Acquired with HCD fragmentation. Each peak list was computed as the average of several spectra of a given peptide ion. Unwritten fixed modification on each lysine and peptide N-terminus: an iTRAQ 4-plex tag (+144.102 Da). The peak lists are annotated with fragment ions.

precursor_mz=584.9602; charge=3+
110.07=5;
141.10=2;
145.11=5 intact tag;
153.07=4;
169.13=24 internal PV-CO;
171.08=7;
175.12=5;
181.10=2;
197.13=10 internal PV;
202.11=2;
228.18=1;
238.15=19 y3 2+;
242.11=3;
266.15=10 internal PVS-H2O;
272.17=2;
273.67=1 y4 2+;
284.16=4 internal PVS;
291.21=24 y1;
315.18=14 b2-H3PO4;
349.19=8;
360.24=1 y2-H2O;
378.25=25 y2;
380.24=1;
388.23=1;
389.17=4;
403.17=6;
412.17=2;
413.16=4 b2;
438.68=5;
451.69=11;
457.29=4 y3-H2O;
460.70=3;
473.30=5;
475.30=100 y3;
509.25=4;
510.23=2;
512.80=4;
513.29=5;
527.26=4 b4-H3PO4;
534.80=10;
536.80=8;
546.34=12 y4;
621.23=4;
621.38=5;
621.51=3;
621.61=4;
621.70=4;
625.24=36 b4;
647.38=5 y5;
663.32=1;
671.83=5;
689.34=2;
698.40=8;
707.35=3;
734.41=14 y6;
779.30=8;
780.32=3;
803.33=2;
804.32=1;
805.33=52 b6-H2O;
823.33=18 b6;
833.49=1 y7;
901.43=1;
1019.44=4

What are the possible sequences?
TS[Phospho]PDPTPVSTAPSK (highly likely, 95%); else T[Phospho]SPDPTPVSTAPSK (less likely, 5%)
Positional isomers that this scan does not fully resolve.

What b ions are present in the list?
b2, b4 and b6.

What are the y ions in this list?
y1, y2, y3, y4, y5, y6 and y7.

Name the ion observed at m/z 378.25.
Identity of m/z 378.25: y2 - the last 2 residues (SK), charge 1+.

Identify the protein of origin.
Nuclear factor of activated T-cells, cytoplasmic 2 (Nfatc2, Q60591), residues 327 to 340.